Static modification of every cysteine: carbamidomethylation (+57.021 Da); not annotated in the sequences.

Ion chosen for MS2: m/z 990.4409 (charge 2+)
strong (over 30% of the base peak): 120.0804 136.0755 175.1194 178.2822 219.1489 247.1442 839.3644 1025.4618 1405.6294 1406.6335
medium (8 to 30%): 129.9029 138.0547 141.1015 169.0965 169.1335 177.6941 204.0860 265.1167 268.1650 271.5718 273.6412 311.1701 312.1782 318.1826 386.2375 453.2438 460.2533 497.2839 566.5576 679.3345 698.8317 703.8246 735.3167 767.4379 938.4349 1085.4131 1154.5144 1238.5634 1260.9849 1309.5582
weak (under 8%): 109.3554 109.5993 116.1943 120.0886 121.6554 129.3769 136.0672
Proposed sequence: FVYTPAM[Oxidation]ESVCGYFHR - 99%
Formula: C90H126N22O25S2
Theoretical neutral mass: 1978.8706 Da
Matched intensity: 59%
Bonds covered: 8 of 15
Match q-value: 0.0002
From protein: Metalloproteinase inhibitor 1 (TIMP1, P01033)
Position in protein: 83-98
Protein's organism: Homo sapiens
Observed mass: 1978.867 Da
Order not fixed by the main ion series: F1-V2, Y3-T4, P5-M7, C11-F14
Labelled peaks: y1 = 175.12, y2 = 312.18, y6 = 839.36, y7 = 938.43, y8 = 1025.46, y9 = 1154.51, y12 2+ = 735.32, b2 = 247.14, y12-CH4SO = 1405.63, a2 = 219.15, internal-PA-CO = 141.10, internal-PA = 169.10, internal-YT = 265.12, imm(F) = 120.08, imm(Y) = 136.08, y12-CH4SO iso1 = 1406.63

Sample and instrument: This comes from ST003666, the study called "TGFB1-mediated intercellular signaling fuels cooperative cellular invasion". Material from Homo sapiens was analysed. Sample details: material: conditioned medium; strain: follower subpopulation. The peptides come from proteins digested with trypsin. Fragmentation was carried out by HCD, with Thermo Orbitrap Fusion Lumos Tribrid as the instrument.